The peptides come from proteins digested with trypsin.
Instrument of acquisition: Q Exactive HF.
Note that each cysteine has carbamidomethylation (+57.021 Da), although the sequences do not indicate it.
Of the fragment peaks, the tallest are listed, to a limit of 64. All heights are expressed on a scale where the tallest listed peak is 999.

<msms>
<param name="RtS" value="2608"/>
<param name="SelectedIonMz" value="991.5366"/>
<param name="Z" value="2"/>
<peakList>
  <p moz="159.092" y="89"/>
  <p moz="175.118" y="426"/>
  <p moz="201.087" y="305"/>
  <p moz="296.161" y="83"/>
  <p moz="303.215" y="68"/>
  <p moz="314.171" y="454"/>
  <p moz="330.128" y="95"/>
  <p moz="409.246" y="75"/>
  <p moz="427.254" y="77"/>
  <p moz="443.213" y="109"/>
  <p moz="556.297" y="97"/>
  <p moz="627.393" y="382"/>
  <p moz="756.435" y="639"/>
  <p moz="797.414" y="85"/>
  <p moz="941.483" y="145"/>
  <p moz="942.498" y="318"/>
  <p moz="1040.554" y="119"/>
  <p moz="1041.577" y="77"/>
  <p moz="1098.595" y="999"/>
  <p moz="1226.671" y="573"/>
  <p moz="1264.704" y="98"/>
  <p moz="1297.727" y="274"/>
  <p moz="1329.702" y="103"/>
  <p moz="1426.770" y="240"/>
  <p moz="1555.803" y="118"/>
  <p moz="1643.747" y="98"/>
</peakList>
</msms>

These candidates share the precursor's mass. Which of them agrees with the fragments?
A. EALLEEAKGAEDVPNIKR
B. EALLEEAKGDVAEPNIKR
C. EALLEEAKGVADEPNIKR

C; EALLEEAKGVADEPNIKR. Matched fragment ions of the b and y series: 14 for A, 15 for B and 17 for C.

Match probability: 0.99
Explained peaks: 175.118: y1 | 303.215: y2 | 627.393: y5 | 756.435: y6 | 942.498: y8 | 1041.577: y9 | 1098.595: y10 | 1226.671: y11 | 1297.727: y12 | 1426.770: y13 | 1555.803: y14 | 201.087: b2 | 314.171: b3 | 427.254: b4 | 556.297: b5 | 941.483: b9 | 1040.554: b10 | 296.161: b3-H2O | 409.246: b4-H2O | 330.128: internal-EEA | 443.213: internal-LEEA